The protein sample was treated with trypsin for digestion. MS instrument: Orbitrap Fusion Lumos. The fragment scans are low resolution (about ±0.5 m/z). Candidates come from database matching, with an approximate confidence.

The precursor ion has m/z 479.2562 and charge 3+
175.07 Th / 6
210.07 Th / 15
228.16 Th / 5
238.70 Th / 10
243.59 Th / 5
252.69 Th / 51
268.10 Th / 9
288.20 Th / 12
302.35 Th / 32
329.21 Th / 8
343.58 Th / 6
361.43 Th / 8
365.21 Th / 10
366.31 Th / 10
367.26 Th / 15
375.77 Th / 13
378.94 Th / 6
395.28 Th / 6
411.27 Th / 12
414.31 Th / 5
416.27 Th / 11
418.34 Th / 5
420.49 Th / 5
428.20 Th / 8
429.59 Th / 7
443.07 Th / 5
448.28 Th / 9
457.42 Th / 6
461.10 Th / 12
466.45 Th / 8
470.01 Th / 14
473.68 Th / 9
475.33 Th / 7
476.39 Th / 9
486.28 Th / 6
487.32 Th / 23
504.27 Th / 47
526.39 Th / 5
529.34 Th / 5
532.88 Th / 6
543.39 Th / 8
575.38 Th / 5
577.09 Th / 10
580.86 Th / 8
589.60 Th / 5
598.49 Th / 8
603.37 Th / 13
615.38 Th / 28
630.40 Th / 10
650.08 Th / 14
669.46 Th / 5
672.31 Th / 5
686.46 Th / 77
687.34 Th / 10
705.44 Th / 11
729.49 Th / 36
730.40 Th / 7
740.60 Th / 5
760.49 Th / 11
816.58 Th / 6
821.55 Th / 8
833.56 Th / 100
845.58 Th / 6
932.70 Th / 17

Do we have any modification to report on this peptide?
No, none.

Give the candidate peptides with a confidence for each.
  HSAAHVFAQALQR (99%)

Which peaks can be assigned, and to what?
252.69: b5 2+
268.10: a3
302.35: b6 2+
367.26: b4
375.77: b7 2+
411.27: b8 2+
416.27: y3
473.68: p-H2O 3+
475.33: b9 2+
486.28: b5-H2O
487.32: y4
504.27: b5
603.37: b6
615.38: y5
650.08: y12 2+
669.46: y6-NH3
686.46: y6
687.34: y6 isotope
821.55: b8
833.56: y7
932.70: y8

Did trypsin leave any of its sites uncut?
Count: 0.

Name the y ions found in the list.
y3, y4, y5, y6, y7, y8 and y12.

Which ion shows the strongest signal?
You are looking at y7 at m/z 833.56, which corresponds to the last 7 residues (FAQALQR), charge 1+.